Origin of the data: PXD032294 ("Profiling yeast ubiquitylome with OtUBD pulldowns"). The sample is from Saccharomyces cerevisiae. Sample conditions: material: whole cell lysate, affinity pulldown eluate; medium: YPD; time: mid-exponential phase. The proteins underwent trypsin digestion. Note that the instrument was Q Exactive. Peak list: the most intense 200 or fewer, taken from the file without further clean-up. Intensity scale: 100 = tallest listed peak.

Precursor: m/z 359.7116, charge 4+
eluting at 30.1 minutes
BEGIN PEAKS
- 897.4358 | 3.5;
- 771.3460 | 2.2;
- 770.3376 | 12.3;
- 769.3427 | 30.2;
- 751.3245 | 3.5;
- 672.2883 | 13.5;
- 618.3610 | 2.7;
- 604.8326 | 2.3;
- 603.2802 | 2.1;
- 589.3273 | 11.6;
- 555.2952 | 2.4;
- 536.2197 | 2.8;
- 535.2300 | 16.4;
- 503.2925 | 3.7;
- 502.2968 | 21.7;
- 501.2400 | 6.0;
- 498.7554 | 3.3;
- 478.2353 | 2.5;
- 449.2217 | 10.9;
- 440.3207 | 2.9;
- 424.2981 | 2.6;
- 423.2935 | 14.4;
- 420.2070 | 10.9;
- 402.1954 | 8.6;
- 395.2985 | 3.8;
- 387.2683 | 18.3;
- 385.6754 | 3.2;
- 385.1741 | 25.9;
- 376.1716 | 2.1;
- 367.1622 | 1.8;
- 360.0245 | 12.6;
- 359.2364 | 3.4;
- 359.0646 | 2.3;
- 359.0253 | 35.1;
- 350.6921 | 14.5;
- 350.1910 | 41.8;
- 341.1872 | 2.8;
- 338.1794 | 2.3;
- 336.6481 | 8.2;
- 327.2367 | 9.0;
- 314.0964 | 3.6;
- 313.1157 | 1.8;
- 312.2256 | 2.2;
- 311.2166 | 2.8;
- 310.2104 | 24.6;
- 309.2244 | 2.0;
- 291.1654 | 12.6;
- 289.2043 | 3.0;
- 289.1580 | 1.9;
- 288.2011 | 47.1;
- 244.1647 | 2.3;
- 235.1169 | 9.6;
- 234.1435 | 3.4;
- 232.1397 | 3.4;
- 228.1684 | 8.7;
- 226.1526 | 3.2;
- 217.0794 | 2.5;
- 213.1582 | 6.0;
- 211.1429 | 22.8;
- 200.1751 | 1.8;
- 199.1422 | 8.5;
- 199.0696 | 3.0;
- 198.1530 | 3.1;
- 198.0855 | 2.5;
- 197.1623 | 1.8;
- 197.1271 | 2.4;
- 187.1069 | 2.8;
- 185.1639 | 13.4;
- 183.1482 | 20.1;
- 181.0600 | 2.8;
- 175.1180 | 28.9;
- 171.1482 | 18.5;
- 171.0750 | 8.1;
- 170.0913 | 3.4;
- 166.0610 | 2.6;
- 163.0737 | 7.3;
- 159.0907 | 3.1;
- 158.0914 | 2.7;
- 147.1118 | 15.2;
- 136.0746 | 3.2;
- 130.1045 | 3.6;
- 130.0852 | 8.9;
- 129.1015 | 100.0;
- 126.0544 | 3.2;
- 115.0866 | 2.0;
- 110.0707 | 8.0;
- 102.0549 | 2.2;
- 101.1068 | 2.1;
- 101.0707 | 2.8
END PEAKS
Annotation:
a1	101.1068
immonium E	102.0549
immonium H	110.0707
y1-H2O	129.1015
y1-NH3	130.0852
y1-H2O 13C	130.1045
y1	147.1118
a2	200.1751
b2-NH3	211.1429
b2	228.1684
y2	234.1435
y3	291.1654
b3-H2O	309.2244
b3-NH3	310.2104
b3-NH3 13C	311.2166
internal-VVI	312.2256
b3	327.2367
y6²⁺	336.6481
y7-H2O²⁺	376.1716
y7²⁺	385.1741
y7²⁺ 13C	385.6754
y4-H2O	402.1954
y4	420.2070
b4-NH3	423.2935
b4-NH3 13C	424.2981
b4	440.3207
y8²⁺	449.2217
internal-KPHD	478.2353
y9²⁺	498.7554
y5	535.2300
y10²⁺	555.2952
y11²⁺	604.8326
y6	672.2883
y7-H2O	751.3245
y7	769.3427
y8	897.4358
Best candidate: KVVIVKPHDEGSK
Probability: 99%
Other contenders: none
Modified residues: none; Explained intensity: 48%; Cleavages seen: 11 of 12; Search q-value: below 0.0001; Stretches of unproven order: K1-V2